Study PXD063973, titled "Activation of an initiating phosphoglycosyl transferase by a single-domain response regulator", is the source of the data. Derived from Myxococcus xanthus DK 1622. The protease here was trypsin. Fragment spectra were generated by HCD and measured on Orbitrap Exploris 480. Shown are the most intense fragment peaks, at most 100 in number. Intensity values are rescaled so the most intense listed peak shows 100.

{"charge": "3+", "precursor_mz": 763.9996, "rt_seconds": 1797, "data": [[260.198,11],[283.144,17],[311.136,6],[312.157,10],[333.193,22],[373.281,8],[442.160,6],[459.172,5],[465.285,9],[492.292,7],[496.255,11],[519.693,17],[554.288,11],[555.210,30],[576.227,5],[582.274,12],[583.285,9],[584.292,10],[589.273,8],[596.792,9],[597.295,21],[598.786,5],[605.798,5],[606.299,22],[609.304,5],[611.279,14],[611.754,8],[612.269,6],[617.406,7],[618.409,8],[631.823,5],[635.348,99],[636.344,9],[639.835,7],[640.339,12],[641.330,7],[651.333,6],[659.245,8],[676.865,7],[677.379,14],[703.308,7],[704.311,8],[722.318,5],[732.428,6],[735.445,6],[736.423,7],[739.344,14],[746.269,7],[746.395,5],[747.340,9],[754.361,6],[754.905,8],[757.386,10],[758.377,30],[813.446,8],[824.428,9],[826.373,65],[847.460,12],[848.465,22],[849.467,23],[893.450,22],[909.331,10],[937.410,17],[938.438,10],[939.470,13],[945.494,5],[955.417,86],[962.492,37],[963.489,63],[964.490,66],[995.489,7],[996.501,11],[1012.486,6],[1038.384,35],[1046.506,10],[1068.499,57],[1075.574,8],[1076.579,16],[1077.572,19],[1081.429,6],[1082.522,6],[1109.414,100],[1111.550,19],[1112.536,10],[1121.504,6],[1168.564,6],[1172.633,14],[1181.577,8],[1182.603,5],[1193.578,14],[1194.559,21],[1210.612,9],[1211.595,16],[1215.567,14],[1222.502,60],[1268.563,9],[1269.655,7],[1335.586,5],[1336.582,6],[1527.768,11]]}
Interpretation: ADGDHYSYEALLESQDYWK, probability 99%
Elemental formula: C103H140N24O36; Theoretical neutral mass: 2288.9862 Da; Bonds covered: 12 of 18; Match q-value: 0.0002; Measured neutral mass: 2288.977 Da; Cleavage: one end was not made by the enzyme; Residues whose order the peaks leave open: A1-Y6, W18-K19
Fragment ions: y2 (333.193), y3 (496.255), b9^2+ (519.693), b10^2+ (555.210), y4 (611.279), b11^2+ (611.754), b6 (659.245), y5-17 (722.318), y5 (739.344), b7 (746.269), y6 (826.373), b8 (909.331), y7-18 (937.410), y7 (955.417), b9 (1038.384), y8 (1068.499), a10 (1081.429), b10 (1109.414), y9 (1181.577), b11 (1222.502), b12 (1335.586), b12 isotope (1336.582)